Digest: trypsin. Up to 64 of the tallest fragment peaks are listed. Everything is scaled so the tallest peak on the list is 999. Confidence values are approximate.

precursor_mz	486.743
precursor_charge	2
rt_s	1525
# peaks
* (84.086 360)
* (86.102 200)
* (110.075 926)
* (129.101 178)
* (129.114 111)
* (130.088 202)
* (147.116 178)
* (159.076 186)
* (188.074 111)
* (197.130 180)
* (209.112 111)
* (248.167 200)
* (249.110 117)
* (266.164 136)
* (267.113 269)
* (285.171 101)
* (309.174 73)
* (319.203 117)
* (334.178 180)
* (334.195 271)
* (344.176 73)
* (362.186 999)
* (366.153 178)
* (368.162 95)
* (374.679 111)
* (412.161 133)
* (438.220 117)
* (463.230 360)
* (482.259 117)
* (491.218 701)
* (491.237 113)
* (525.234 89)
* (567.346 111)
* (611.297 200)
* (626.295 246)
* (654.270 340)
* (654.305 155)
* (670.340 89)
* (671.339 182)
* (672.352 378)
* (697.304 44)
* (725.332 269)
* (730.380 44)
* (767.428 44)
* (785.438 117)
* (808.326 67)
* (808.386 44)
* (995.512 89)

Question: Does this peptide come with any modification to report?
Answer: Yes - cyclisation to pyroglutamate on the N-terminus.

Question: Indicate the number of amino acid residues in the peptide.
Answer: Number of residues: 8.

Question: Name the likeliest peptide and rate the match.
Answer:
* (-17.03)-QLHEYATK, 99%

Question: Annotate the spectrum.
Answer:
  147.116 y_1
  319.203 y_3
  482.259 y_4
  611.297 y_5
  374.679 y_6(2+)
  362.186 b_3
  491.218 b_4
  725.332 b_6
  129.101 y_1-H2O
  130.088 y_1-NH3
  344.176 b_3-H2O
  197.130 a_2
  463.230 a_4

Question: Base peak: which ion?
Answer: The signal at m/z 362.186 is annotated b_3: the first 3 residues (QLH), charge 1+.